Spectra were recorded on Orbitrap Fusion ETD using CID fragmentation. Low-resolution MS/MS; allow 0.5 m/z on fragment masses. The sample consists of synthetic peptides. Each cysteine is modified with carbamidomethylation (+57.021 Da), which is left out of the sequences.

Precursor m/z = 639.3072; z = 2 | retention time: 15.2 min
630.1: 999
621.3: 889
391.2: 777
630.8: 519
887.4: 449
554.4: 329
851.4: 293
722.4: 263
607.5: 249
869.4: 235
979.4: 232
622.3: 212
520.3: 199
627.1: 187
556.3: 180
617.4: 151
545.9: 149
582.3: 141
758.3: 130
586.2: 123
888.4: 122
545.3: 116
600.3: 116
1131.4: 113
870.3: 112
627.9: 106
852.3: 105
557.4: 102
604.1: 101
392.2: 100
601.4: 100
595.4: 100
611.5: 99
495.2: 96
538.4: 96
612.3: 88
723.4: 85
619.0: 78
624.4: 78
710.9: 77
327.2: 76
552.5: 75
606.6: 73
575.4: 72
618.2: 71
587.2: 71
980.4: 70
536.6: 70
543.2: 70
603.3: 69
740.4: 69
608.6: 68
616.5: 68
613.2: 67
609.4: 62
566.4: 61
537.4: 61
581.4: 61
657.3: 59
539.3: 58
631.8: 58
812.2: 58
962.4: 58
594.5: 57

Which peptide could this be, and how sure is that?
GLQQETTEPM[+15.9949]K (99%)

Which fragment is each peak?
- y3, 391.2
- y3 M+1, 392.2
- y4, 520.3
- y9^2+, 554.4
- b5, 556.3
- y5-H2O, 603.3
- y5, 621.3
- y5 M+1, 622.3
- precursor-H2O^2+, 630.1
- b6, 657.3
- y6, 722.4
- y6 M+1, 723.4
- b7-H2O, 740.4
- b7, 758.3
- y7, 851.4
- y7 M+1, 852.3
- b8-H2O, 869.4
- b8-H2O M+1, 870.3
- b8, 887.4
- b8 M+1, 888.4
- y8-NH3, 962.4
- y8, 979.4
- y8 M+1, 980.4
- b10, 1131.4